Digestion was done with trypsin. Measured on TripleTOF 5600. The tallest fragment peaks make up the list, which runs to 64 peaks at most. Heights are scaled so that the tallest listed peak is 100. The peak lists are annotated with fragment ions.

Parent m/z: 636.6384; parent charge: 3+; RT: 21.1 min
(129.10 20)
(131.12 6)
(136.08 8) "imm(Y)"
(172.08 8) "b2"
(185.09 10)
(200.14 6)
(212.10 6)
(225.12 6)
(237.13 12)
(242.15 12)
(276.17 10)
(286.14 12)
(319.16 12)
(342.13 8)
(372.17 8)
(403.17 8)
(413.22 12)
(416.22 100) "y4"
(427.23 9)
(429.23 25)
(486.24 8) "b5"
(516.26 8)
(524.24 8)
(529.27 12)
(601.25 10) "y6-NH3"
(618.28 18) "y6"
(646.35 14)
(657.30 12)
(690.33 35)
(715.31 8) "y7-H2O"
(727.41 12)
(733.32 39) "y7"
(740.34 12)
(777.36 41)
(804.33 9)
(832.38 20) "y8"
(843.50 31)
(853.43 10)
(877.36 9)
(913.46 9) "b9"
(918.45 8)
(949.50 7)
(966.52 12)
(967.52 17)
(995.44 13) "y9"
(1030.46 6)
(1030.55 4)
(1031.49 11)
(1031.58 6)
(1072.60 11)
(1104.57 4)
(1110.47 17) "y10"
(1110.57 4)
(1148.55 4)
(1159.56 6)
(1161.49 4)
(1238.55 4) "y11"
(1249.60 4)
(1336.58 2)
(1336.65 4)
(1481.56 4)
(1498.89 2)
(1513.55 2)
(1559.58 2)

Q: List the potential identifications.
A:
#1 NGADKIAKDYVDSDPSGR - 99%

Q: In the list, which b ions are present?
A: b2, b5 and b9.